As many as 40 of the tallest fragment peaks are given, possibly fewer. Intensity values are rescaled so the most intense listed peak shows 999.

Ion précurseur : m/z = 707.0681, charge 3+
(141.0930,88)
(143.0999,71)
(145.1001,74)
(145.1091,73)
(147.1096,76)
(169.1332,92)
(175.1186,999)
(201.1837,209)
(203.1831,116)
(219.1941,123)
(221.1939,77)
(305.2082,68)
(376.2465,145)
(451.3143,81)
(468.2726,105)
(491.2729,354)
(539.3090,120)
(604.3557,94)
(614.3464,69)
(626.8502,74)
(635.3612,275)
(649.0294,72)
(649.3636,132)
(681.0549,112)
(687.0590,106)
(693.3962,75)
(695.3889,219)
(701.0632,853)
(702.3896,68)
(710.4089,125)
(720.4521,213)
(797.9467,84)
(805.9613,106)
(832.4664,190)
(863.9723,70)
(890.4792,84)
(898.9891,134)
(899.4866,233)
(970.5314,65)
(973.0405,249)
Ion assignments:
175.1186  y1
376.2465  b1
491.2729  b2
604.3557  b3
832.4664  b5
973.0405  b15++
635.3612  y11-H2O++
805.9613  y14-H2O++
701.0632  precursor-H2O+++
305.2082  intact tag
Putative peptide: (itraq8)-ADILDSALLRPGRFDR
How sure: strong, 90%
Mods: an iTRAQ 8-plex tag on the N-terminus
Chemical formula: C86[13C]7H155N28[15N]O27
Calculated monoisotopic mass: 2118.1852 Da
Error: -1.3 ppm
Explained intensity: 51%
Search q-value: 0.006
Measured neutral mass: 2118.182 Da
Residues the ladder does not order: L4-D5, S6-D15

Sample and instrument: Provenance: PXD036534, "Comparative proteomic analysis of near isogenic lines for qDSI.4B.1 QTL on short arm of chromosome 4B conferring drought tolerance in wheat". Taxonomy: Triticum aestivum. Experimental condition: strain: near-isogenic line pair qDSI.4B.1-8; material: flag leaf; time: 7 days after anthesis; fraction: 8. Digestion enzyme: trypsin. The data come from Q Exactive HF.